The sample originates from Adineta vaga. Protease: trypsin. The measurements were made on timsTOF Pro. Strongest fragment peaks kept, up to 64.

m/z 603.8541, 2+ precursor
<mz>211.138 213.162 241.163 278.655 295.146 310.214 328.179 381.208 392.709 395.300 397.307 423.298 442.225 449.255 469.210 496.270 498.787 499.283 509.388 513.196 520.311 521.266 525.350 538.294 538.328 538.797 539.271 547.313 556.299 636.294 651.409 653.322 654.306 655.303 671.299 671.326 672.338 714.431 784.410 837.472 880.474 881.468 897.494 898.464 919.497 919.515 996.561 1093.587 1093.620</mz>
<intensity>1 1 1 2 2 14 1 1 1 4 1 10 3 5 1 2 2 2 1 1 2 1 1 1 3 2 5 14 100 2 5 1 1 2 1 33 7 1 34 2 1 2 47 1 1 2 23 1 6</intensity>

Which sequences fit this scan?
LPVLLDPFHR
Estimated probability: 0.99

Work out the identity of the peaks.
* 213.162 = internal VL
* 310.214 = b3
* 392.709 = y6++
* 395.300 = a4
* 423.298 = b4
* 442.225 = y3-NH3
* 449.255 = y7++
* 498.787 = y8++
* 538.328 = internal PVLLD
* 538.797 = y9-NH3++
* 539.271 = y4-NH3
* 547.313 = y9++
* 556.299 = y4
* 651.409 = b6
* 653.322 = y5-H2O
* 654.306 = y5-NH3
* 671.326 = y5
* 784.410 = y6
* 880.474 = y7-NH3
* 897.494 = y7
* 996.561 = y8
* 1093.620 = y9

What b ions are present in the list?
b3, b4 and b6.

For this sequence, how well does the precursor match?
Expected m/z 603.8533; deviation +1.3 ppm.

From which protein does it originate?
Uncharacterized protein (EDS130_LOCUS360, A0A813MHK4, Adineta ricciae), residues 323 to 332 (not unique: other genes encoding it, 7).

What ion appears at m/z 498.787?
The ion y8++ gives the peak at m/z 498.787; it corresponds to the last 8 residues (VLLDPFHR), charge 2+.